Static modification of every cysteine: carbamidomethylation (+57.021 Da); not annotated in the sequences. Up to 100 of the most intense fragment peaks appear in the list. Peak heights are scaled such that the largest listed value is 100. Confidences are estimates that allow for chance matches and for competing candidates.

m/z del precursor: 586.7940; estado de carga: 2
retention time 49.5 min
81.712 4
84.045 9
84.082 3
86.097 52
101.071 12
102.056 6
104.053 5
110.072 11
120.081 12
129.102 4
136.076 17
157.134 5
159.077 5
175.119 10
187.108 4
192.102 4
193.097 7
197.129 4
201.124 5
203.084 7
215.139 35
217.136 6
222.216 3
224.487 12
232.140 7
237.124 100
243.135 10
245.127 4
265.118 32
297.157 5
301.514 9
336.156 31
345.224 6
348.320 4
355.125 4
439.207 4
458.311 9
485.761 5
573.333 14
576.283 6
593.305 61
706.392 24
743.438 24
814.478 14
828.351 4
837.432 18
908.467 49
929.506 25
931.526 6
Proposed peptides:
1. TYAMLPFSSR [almost certain, 99%]
Modifications: none | Monoisotopic mass: 1171.5696 Da | Error: +3.3 ppm | Organism: Streptomyces peucetius | Residues the ladder does not order: T1-Y2, P6-S9
Ions assigned:
175.12	y1 +R
593.31	y5
297.16	y5^2
706.39	y6 +L
837.43	y7 +M
908.47	y8 +A
265.12	b2 +TY
336.16	b3 +A
245.13	y2-NH3
576.28	y5-NH3
237.12	a2
203.08	internal-AM
86.10	immonium L/I
104.05	immonium M
120.08	immonium F
136.08	immonium Y

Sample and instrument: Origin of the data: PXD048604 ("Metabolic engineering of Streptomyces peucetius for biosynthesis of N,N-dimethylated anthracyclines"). Derived from Streptomyces peucetius subsp. caesius. Cleavage enzyme: trypsin. Recorded with HCD fragmentation (instrument: Q Exactive HF).